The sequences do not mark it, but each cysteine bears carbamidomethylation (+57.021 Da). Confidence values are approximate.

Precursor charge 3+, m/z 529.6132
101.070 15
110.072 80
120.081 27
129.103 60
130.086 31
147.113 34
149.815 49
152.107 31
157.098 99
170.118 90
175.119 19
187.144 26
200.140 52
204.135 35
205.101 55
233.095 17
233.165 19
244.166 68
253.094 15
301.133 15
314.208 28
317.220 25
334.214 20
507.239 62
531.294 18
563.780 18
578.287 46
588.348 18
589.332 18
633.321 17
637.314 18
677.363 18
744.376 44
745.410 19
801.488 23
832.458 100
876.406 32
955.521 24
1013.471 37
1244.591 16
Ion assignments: {"147.113": "y1", "244.166": "y2", "633.321": "y6", "876.406": "y8", "1013.471": "y9", "507.239": "y9++", "563.780": "y10++", "637.314": "y11++", "744.376": "y12++", "314.208": "b2", "129.103": "y1-H2O", "130.086": "y1-NH3", "101.070": "immonium Q", "110.072": "immonium H", "120.081": "immonium F"}
Plausible peptides:
- VK(+86.04)FIHDQTSSNPK, 0.90
Formula: C70H111N19O23; Mass error: +4.9 ppm; Backbone bonds with an ion: 8 of 12; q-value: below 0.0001; Source protein: Tricarboxylate transport protein, mitochondrial (Slc25a1, Q8JZU2); Taxon: Mus musculus; Precursor neutral mass: 1585.818 Da; Residues the ladder does not order: D6-Q7, T8-N11

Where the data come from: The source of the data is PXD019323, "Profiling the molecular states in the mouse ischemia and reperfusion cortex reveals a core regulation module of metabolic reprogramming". Derived from Mus musculus. Protease: trypsin. Spectra from Q Exactive Plus, fragmentation method HCD.